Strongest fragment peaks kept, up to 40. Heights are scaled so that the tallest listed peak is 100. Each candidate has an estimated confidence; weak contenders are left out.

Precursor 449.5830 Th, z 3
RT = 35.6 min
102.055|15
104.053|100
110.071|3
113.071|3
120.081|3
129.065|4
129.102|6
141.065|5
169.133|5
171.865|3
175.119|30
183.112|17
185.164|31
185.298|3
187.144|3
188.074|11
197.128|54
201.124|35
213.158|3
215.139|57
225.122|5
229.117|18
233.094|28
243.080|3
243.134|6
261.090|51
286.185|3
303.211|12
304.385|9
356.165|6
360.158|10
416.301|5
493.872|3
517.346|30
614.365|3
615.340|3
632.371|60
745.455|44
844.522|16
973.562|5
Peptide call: ELMEVIDTLKR (0.99)
Modifications: none
Molecular formula: C58H103N15O19S
Theoretical neutral mass: 1345.7275 Da
Precursor error: -0.3 ppm
Observed mass: 1345.727 Da
Stretches of unproven order: E1-L2
Matched peaks:
- a(1)+, 102.055
- imm(M), 104.053
- y(1)+, 175.119
- int VI-CO, 185.164
- int EV-CO, 201.124
- int VI, 213.158
- a(2)+, 215.139
- b(2)-H2O+, 225.122
- int EV, 229.117
- int ME-CO, 233.094
- int ME-H2O, 243.080
- b(2)+, 243.134
- int ME, 261.090
- y(2)-NH3+, 286.185
- y(2)+, 303.211
- b(3)-H2O+, 356.165
- int MEV, 360.158
- y(3)+, 416.301
- y(4)+, 517.346
- y(5)-H2O+, 614.365
- y(5)-NH3+, 615.340
- y(5)+, 632.371
- y(6)+, 745.455
- y(7)+, 844.522
- y(8)+, 973.562

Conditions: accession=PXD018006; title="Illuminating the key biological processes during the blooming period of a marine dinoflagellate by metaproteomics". In terms of species, the sample is from Prorocentrum donghaiense. Trypsin digestion, Strata-X C18 desalting, high-pH reversed-phase fractionation into 10 fractions, each analysed twice by nano-LC-MS/MS on a Q Exactive HF, data-dependent top-30 acquisition, label-free. Sample conditions: material: cells (field phytoplankton); setting: coastal sea, dinoflagellate bloom area; extract: tryptic peptides, high-pH reversed-phase fraction. Protein cleavage by trypsin. Fragmentation was carried out by HCD, with Q Exactive HF as the instrument.